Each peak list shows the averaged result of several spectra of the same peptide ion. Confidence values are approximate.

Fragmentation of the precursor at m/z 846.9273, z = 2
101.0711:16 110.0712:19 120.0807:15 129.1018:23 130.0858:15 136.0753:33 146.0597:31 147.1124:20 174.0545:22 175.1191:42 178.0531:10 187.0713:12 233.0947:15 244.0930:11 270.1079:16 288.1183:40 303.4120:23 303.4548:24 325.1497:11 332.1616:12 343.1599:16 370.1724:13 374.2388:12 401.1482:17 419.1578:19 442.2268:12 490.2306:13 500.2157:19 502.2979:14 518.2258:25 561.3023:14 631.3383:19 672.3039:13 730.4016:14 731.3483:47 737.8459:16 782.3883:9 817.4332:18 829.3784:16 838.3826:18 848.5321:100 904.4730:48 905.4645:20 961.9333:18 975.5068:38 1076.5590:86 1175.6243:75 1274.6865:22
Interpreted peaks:
m/z 147.1124: y(1)
m/z 374.2388: y(3)
m/z 502.2979: y(4)
m/z 631.3383: y(5)
m/z 730.4016: y(6)
m/z 817.4332: y(7)
m/z 904.4730: y(8)
m/z 975.5068: y(9)
m/z 1076.5590: y(10)
m/z 1175.6243: y(11)
m/z 1274.6865: y(12)
m/z 187.0713: b(2)
m/z 288.1183: b(3)
m/z 419.1578: b(4)
m/z 518.2258: b(5)
m/z 129.1018: y(1)-18
m/z 130.0858: y(1)-17
m/z 270.1079: b(3)-18
m/z 401.1482: b(4)-18
m/z 500.2157: b(5)-18
m/z 490.2306: a(5)
m/z 233.0947: int(TM)
m/z 332.1616: int(TMV)
m/z 101.0711: immonium Q
m/z 905.4645: y(8) 13C
Peptide matches:
1) GETMVVTASSVEQNLK (confidence 99%)
Mods: none; Chemical formula: C70H121N19O27S; Monoisotopic mass: 1691.8400 Da; Explained intensity: 54%; Protein: Colicin I receptor (cirA, P17315); Location: 30-45; Order taken from the database: G1-E2, N14-L15

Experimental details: Source species: Escherichia coli. The fragmentation method was HCD.